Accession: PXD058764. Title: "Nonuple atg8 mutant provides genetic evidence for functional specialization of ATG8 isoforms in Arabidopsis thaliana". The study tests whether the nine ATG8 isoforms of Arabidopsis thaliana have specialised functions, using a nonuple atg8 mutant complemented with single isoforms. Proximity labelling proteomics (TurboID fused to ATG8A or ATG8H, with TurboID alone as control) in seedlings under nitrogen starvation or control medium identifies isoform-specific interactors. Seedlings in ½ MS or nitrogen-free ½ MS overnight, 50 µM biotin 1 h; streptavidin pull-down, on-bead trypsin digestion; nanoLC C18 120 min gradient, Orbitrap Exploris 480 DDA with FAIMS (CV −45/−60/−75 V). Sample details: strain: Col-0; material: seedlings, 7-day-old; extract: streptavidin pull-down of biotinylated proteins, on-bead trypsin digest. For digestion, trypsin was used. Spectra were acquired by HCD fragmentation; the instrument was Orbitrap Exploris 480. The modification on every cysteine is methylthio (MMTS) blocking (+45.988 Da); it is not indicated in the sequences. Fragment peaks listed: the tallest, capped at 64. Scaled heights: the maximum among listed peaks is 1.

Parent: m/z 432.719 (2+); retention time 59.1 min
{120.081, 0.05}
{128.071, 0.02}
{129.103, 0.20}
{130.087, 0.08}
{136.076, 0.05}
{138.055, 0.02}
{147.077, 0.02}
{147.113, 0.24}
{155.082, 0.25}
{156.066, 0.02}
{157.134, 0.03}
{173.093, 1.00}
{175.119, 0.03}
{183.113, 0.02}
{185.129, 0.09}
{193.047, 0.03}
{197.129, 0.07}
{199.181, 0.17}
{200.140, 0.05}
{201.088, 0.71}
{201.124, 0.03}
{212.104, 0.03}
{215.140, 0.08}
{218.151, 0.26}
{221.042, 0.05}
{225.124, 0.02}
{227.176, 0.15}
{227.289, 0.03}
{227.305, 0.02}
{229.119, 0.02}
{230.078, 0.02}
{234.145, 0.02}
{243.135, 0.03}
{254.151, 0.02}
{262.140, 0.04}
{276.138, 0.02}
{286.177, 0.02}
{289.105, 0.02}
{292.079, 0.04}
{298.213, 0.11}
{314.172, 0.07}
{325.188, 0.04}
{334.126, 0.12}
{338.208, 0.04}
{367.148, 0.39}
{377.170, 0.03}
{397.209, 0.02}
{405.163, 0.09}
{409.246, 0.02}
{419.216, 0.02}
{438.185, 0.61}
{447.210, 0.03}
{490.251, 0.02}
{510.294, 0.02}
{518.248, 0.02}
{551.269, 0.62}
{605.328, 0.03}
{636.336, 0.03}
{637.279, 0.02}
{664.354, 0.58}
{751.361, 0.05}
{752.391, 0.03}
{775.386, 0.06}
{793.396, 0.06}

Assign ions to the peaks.
129.103 [y1-H2O] | 130.087 [y1-NH3] | 147.113 [y1] | 157.134 [int LA-CO] | 173.093 [a2] | 185.129 [int LA] | 193.047 [int AC-CO] | 199.181 [int IL-CO] | 200.140 [y2-H2O] | 201.088 [b2] | 201.124 [y2-NH3] | 215.140 [int EI-CO] | 218.151 [y2] | 221.042 [int AC] | 225.124 [int EI-H2O] | 227.176 [int IL] | 243.135 [int EI] | 276.138 [y5^2] | 286.177 [a3] | 292.079 [int ACA] | 298.213 [int ILA] | 314.172 [b3] | 334.126 [int LAC] | 367.148 [y3] | 405.163 [int LACA] | 409.246 [b4-H2O] | 438.185 [y4] | 447.210 [int ILAC] | 551.269 [y5] | 664.354 [y6] | 775.386 [y7-H2O] | 793.396 [y7]

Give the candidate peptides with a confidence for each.
1. AEILACAK (firm)